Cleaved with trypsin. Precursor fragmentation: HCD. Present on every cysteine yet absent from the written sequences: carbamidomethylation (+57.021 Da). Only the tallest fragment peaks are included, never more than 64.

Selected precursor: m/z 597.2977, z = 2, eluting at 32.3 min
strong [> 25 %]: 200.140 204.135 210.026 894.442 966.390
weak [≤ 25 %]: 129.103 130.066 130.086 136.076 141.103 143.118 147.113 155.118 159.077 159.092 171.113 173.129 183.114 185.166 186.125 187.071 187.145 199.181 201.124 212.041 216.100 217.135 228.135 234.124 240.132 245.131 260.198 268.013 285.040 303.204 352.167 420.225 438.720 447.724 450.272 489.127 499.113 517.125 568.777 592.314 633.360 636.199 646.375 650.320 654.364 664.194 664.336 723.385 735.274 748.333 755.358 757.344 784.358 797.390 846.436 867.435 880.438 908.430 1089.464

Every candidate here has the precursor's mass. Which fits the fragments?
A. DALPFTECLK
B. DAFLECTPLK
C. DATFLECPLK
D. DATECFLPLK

A. b and y ions with a match: 8 for A, 3 for B, 3 for C and 3 for D.

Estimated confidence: almost certain
Assigned peaks:
- 894.442: y7
- 129.103: y1-H2O
- 447.724: y7^2+
- 147.113: y1
- 187.071: b2
- 650.320: y5
- 797.390: y6
- 130.086: y1-NH3
- 159.077: a2
- 420.225: y3
- 438.720: y7-H2O^2+
- 260.198: y2